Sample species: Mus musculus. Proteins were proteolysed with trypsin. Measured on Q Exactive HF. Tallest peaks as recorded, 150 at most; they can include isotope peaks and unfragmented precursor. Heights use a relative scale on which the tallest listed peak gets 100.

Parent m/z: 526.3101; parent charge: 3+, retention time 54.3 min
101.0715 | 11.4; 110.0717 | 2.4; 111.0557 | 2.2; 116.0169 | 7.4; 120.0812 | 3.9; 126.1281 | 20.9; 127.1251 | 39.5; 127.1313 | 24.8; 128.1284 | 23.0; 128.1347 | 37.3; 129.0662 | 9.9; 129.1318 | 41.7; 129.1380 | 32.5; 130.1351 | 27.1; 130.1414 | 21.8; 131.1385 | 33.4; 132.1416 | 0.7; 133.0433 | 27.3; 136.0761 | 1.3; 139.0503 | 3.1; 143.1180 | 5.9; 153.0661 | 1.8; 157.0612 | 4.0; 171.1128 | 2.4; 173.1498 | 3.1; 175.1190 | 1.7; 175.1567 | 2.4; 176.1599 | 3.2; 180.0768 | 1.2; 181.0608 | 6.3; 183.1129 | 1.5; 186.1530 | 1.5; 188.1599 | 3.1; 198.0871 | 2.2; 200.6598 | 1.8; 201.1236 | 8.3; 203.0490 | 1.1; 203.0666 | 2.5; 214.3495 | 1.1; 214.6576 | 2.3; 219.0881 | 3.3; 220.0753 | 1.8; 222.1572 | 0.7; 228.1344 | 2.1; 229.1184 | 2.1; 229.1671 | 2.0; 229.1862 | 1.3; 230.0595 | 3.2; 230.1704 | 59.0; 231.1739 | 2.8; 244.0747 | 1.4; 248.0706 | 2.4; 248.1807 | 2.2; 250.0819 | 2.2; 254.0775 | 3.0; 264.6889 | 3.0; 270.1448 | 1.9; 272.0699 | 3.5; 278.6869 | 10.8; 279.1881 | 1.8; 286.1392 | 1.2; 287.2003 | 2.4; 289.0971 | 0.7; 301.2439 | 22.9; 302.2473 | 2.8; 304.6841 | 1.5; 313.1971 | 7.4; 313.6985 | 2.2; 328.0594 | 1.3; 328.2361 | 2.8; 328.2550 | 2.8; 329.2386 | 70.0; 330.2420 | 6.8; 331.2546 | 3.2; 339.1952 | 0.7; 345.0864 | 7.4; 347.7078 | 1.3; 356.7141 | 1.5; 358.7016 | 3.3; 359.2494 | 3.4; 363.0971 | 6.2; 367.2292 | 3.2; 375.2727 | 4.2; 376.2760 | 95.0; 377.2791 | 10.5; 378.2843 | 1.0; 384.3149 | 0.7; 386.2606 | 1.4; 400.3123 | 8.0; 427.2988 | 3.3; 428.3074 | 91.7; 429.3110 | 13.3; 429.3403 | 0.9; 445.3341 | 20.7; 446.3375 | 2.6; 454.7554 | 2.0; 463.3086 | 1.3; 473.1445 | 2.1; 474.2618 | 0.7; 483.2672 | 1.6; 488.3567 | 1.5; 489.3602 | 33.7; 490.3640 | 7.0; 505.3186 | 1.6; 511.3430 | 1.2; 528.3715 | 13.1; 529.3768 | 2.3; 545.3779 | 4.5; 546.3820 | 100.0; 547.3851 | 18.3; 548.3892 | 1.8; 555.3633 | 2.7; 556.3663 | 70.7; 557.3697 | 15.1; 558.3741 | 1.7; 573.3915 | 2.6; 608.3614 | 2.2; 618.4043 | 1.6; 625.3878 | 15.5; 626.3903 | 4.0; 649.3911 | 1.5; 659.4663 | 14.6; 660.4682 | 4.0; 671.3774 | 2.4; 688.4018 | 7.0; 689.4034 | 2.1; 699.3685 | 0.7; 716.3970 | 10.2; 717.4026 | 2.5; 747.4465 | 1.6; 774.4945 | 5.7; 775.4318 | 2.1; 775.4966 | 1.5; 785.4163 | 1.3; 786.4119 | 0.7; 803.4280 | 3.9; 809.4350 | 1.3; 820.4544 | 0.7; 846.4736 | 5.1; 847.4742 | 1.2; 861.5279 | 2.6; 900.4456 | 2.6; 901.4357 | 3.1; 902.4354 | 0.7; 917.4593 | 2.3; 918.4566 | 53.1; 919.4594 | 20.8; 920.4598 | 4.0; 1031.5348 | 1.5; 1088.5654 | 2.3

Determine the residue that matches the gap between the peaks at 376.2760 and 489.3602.
With a residue mass of 113.0841, leucine or isoleucine (L/I) matches the gap of 113.0842.

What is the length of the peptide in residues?
Residues: 10.

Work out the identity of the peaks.
101.0715 [Imm-Q], 126.1281 [tag reporter], 127.1251 [tag reporter], 127.1313 [tag reporter], 128.1284 [tag reporter], 128.1347 [tag reporter], 129.1318 [tag reporter], 129.1380 [tag reporter], 130.1351 [tag reporter], 130.1414 [tag reporter], 131.1385 [tag reporter], 132.1416 [tag reporter 13C], 133.0433 [Imm-C(cam)], 143.1180 [internal-LG-CO], 171.1128 [internal-LG], 201.1236 [internal-DL-CO], 203.0666 [internal-SD], 220.0753 [internal-C[Carbamidomethyl]S-CO], 228.1344 [internal-VQ], 229.1184 [internal-DL], 230.0595 [internal-C[Carbamidomethyl]S-H2O], 230.1704 [whole tag], 231.1739 [whole tag 13C], 248.0706 [internal-C[Carbamidomethyl]S], 286.1392 [internal-DLG], 289.0971 [internal-QC[Carbamidomethyl]], 301.2439 [a1], 302.2473 [a1 13C], 329.2386 [b1], 330.2420 [b1 13C], 345.0864 [internal-C[Carbamidomethyl]SD-H2O], 359.2494 [y1-NH3], 363.0971 [internal-C[Carbamidomethyl]SD], 376.2760 [y1], 377.2791 [y1 13C], 378.2843 [y1 13C2], 400.3123 [a2], 428.3074 [b2], 429.3110 [b2 13C], 489.3602 [y2], 490.3640 [y2 13C], 528.3715 [a3], 529.3768 [a3 13C], 546.3820 [y3], 547.3851 [y3 13C], 548.3892 [y3 13C2], 556.3663 [b3], 557.3697 [b3 13C], 558.3741 [b3 13C2], 659.4663 [y4], 660.4682 [y4 13C], 688.4018 [a4], 689.4034 [a4 13C], 699.3685 [b4-NH3], 716.3970 [b4], 717.4026 [b4 13C], 774.4945 [y5], 775.4318 [a5], 775.4966 [y5 13C], 785.4163 [b5-H2O], 803.4280 [b5], 861.5279 [y6], 900.4456 [b6-H2O], 901.4357 [b6-NH3], 902.4354 [b6-NH3 13C], 918.4566 [b6], 919.4594 [b6 13C], 920.4598 [b6 13C2], 1031.5348 [b7], 1088.5654 [b8]

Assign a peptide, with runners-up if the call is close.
{"[TMT6plex]-VVQC[Carbamidomethyl]SDLGLK[TMT6plex]": "very high, 99%"}